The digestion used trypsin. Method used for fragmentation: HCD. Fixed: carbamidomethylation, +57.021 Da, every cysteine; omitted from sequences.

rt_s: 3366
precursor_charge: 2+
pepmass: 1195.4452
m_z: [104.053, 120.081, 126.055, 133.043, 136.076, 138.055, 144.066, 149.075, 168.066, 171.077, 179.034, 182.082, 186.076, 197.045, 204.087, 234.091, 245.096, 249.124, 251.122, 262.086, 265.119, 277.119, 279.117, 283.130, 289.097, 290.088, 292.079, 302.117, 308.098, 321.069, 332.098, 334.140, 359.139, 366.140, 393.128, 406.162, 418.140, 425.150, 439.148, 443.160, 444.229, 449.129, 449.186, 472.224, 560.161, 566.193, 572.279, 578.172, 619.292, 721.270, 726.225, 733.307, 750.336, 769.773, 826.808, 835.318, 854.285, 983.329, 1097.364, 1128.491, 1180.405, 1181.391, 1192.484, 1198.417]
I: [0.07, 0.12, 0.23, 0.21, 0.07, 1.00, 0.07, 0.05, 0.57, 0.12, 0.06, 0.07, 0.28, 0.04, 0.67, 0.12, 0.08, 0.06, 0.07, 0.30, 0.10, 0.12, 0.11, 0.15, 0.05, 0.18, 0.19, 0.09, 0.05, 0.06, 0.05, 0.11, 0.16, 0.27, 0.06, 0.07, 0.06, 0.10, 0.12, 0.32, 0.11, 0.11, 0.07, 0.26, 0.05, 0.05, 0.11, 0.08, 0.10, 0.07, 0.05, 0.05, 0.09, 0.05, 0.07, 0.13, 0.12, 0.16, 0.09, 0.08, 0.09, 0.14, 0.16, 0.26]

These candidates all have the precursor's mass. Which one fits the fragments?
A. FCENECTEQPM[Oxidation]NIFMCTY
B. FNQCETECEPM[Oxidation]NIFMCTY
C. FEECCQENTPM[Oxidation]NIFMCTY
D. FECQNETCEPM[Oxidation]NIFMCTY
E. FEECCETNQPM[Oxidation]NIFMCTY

C.

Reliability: good, 90%
Other possibilities: FEECCQENTP[Oxidation]MNIFMCTY (speculative, 10%)
Ion assignments (top candidate): 104.053: imm(M); 120.081: imm(F); 133.043: imm(C(cam)); 136.076: imm(Y); 182.082: y1; 249.124: a2; 265.119: y2-H2O; 277.119: b2; 283.130: y2; 359.139: internal PM[Oxidation]N; 393.128: internal MCT; 406.162: b3; 418.140: internal CQE; 425.150: y3-H2O; 439.148: internal FMC; 443.160: y3; 449.129: internal CCQ; 472.224: internal PM[Oxidation]NI; 566.193: b4; 578.172: internal ECCQ; 619.292: internal PM[Oxidation]NIF; 721.270: y5; 726.225: b5; 750.336: internal PM[Oxidation]NIFM; 854.285: b6; 983.329: b7; 1097.364: b8; 1128.491: y9-CH4SO; 1180.405: b9-H2O; 1181.391: b9-NH3; 1192.484: y9; 1198.417: b9